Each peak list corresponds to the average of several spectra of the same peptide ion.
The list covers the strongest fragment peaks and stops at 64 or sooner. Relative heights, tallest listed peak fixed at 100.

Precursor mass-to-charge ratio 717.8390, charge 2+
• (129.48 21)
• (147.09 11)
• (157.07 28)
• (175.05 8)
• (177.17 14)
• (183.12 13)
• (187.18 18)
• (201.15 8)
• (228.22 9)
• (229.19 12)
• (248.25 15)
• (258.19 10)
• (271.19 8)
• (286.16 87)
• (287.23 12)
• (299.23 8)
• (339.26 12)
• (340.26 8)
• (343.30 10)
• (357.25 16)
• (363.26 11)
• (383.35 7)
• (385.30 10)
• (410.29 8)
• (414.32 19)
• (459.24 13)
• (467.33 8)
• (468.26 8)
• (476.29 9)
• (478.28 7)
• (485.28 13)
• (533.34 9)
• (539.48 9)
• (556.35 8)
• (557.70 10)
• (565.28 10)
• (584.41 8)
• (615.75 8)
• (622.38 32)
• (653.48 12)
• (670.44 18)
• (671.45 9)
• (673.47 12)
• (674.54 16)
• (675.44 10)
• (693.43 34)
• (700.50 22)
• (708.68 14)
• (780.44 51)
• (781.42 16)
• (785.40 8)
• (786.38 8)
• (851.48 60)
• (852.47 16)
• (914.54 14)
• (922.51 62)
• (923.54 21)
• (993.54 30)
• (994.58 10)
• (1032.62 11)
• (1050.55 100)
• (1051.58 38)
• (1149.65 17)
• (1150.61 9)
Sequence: VGEVGAAASAGSDDTK (confidence 99%)
Elemental formula: C57H95N17O26; Calculated mass: 1433.6634 Da; Share of listed intensity explained: 64%; Cleavages seen: 14 of 15; Stretches of unproven order: V1-G2
Fragment assignments: y1 (147.09), b2 (157.07), y2 (248.25), a3 (258.19), b3 (286.16), a4 (357.25), y3 (363.26), b4 (385.30), a5 (414.32), y4 (478.28), a6 (485.28), a7 (556.35), y5 (565.28), b7 (584.41), y6 (622.38), y7 (693.43), y8 (780.44), y8 isotope (781.42), y9 (851.48), y10 (922.51), y10 isotope (923.54), y11 (993.54), y11 isotope (994.58), y12 (1050.55), y12 isotope (1051.58), y13 (1149.65), y13 isotope (1150.61)

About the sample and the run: In terms of species, the sample is from Zea mays. How were the ions fragmented? By HCD. Low-resolution MS/MS; allow 0.5 m/z on fragment masses.